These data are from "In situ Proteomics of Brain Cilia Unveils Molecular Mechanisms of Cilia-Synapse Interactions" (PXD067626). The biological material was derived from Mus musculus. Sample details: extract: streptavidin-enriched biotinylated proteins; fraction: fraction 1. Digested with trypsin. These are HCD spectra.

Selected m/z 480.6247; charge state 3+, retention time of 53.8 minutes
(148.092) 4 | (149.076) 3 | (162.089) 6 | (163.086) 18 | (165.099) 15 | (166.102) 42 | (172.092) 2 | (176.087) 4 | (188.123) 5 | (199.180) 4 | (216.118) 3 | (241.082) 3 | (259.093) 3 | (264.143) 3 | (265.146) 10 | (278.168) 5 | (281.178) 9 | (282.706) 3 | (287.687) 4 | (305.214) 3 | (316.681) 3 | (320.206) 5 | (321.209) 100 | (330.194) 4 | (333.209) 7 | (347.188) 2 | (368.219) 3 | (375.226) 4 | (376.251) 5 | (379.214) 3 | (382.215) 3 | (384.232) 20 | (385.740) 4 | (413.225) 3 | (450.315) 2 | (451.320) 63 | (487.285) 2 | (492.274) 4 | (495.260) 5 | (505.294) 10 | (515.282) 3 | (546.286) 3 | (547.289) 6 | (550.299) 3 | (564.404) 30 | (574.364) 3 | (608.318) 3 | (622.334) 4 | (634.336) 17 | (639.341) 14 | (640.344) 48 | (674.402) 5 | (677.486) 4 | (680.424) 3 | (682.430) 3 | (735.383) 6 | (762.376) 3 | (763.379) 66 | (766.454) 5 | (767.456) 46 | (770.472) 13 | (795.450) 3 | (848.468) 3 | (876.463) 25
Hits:
* [+304.2071]-AEEELIK[+304.2071] (98%)
Molecular formula: C52[13C]14H112N10[15N]4O20
Calculated mass: 1438.8528 Da
Share of listed intensity explained: 33%
Bonds covered: 6 of 6
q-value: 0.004
Measured neutral mass: 1438.852 Da
Matched peaks:
282.706,y2²⁺
305.214,cleaved tag
376.251,b1
451.320,y1
487.285,b2-H2O
505.294,b2
564.404,y2
634.336,b3
677.486,y3
735.383,a4
763.379,b4
848.468,a5
876.463,b5